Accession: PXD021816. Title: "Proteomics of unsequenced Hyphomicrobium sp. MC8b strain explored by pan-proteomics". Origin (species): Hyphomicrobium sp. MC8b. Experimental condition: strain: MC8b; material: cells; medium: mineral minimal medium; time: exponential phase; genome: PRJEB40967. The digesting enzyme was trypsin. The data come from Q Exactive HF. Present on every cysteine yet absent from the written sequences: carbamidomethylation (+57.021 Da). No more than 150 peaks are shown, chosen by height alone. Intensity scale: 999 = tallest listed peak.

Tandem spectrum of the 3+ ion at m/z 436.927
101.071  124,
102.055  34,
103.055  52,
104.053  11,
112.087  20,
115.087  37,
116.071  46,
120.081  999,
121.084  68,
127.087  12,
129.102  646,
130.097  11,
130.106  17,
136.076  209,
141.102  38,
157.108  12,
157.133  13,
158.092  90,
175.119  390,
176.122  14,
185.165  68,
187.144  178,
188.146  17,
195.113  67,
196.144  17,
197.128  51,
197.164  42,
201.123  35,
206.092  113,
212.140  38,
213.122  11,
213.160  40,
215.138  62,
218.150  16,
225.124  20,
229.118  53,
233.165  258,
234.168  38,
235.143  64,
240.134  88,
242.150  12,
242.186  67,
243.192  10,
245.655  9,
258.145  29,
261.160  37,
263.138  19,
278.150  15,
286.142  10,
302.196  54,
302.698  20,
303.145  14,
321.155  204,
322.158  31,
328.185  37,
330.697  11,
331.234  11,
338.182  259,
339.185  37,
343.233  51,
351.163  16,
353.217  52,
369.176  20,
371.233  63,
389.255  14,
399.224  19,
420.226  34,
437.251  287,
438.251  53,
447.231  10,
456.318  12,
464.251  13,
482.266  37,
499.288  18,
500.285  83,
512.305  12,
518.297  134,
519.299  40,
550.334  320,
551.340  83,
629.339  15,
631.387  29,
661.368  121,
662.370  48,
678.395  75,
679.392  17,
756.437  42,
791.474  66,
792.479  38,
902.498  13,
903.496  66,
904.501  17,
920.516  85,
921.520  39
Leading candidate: FIKEIQLVYR
P(correct): 99%
Alternative assignments: -
Mods: none
Molecular formula: C63H101N15O15
Calculated monoisotopic mass: 1307.7602 Da
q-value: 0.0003
Measured neutral mass: 1307.759 Da
Residues the ladder does not order: F1-I2, L7-V8
Ion assignments:
mz,ion
175.12,y(1)
338.18,y(2)
550.33,y(4)
678.40,y(5)
791.47,y(6)
920.52,y(7)
261.16,b(2)
389.26,b(3)
518.30,b(4)
157.11,y(1)-18
158.09,y(1)-17
321.16,y(2)-17
420.23,y(3)-17
661.37,y(5)-17
903.50,y(7)-17
500.29,b(4)-18
233.17,a(2)
185.17,internal LV-28
213.16,internal LV
235.14,internal VY-28
240.13,internal KE-18
242.15,internal IQ
242.19,internal IK
258.15,internal KE
263.14,internal VY
499.29,internal KEIQ
101.07,imm(Q)
102.06,imm(E)
112.09,imm(R-17)
120.08,imm(F)
136.08,imm(Y)
121.08,imm(F)+i
176.12,y(1)+i
234.17,a(2)+i
243.19,internal IK+i
322.16,y(2)-17+i
339.19,y(2)+i
519.30,b(4)+i
551.34,y(4)+i
662.37,y(5)-17+i
679.39,y(5)+i
792.48,y(6)+i
904.50,y(7)-17+i
921.52,y(7)+i